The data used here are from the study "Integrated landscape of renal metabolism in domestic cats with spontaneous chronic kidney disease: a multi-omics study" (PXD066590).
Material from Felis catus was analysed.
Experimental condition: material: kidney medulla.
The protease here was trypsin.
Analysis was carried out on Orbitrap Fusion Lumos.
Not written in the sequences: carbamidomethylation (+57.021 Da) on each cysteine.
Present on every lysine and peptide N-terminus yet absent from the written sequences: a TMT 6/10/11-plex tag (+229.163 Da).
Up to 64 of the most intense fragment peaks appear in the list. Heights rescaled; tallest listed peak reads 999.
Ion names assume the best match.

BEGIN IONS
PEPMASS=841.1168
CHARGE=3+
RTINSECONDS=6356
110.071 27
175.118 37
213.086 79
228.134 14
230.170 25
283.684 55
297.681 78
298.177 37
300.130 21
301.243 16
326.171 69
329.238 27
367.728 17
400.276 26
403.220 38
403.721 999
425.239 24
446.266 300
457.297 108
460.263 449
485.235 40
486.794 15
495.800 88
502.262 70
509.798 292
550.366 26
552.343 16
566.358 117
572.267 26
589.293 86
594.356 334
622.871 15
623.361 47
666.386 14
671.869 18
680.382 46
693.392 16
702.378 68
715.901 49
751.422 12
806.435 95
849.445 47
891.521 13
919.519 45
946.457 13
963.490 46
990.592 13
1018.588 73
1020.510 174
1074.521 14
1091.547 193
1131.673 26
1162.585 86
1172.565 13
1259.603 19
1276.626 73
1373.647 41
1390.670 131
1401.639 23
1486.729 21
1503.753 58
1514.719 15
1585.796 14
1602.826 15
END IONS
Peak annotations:
imm(H)	110.071
y1	175.118
internal PD	213.086
internal IN	228.134
tag ion	230.170
b4^2	297.681
internal ISP	298.177
internal NNA	300.130
a1	301.243
internal PDI	326.171
b1	329.238
b2	400.276
b6^2	403.721
internal PDIV	425.239
b3	457.297
b7^2	460.263
y4-NH3	485.235
y4	502.262
b8^2	509.798
a4	566.358
y5-NH3	572.267
y5	589.293
b4	594.356
b10^2	623.361
b11-NH3^2	671.869
b11^2	680.382
y6	702.378
b12^2	715.901
b13^2	751.422
b6	806.435
y7	849.445
a7	891.521
b7	919.519
y8-NH3	946.457
y8	963.490
a8	990.592
b8	1018.588
y9	1020.510
y10-NH3	1074.521
y10	1091.547
b9	1131.673
y11	1162.585
y12-NH3	1259.603
y12	1276.626
y13-NH3	1373.647
y13	1390.670
y14-NH3	1486.729
y14	1503.753
y15-NH3	1585.796
y15	1602.826
Sequences that fit: {"VAGHPDIVINNAAGNFISPTER": "99%"}
Calculated mass: 2520.3288 Da
Mass error: -0.1 ppm
Backbone bonds with an ion: 18 of 21
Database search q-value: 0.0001
Protein: 2,4-dienoyl-CoA reductase 1 (NADK, A0ABI7YMC4)
Species: Felis catus
Precursor neutral mass: 2520.329 Da
Order not shown by the fragments: P5-D6, P19-E21